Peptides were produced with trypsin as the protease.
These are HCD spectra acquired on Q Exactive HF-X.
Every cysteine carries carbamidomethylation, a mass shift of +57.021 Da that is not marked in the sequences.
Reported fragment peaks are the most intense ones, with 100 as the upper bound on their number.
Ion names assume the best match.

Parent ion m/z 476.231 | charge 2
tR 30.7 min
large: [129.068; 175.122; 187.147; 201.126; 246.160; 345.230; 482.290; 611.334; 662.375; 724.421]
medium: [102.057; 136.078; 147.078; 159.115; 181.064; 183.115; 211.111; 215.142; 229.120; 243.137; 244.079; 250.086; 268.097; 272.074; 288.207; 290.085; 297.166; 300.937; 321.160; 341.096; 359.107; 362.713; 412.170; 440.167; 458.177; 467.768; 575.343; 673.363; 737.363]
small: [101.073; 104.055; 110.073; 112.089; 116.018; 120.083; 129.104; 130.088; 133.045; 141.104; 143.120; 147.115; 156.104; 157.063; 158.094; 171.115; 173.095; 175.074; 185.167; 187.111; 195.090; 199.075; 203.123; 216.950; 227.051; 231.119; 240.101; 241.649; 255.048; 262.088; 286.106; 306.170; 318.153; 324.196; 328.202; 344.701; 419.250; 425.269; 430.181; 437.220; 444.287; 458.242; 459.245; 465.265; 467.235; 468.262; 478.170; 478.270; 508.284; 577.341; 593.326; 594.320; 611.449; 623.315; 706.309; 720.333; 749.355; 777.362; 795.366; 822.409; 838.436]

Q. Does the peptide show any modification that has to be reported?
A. No reportable modification.

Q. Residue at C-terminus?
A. R (arginine).

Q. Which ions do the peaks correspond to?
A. a1+ at 102.057 | imm(M) at 104.055 | imm(R-NH3) at 112.089 | imm(C(cam)) at 133.045 | y1-NH3+ at 158.094 | y1+ at 175.122 | y2+ at 246.160 | a2+ at 262.088 | b2-H2O+ at 272.074 | b2+ at 290.085 | internal-SVM at 318.153 | y3-NH3+ at 328.202 | y3+ at 345.230 | b3-H2O+ at 359.107 | b4-H2O+ at 458.177 | y4-NH3+ at 459.245 | y5+ at 575.343 | y6+ at 662.375 | y7+ at 822.409

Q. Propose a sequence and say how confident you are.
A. ECSVMVAR 0.99
Apparently also in the isolation window: EVLEGHLR, 2+, precursor 476.77. Ions: b2+ at 229.120 | y2+ at 288.207 | y3+ at 425.269 | y4+ at 482.290 | y5+ at 611.334 | y6+ at 724.421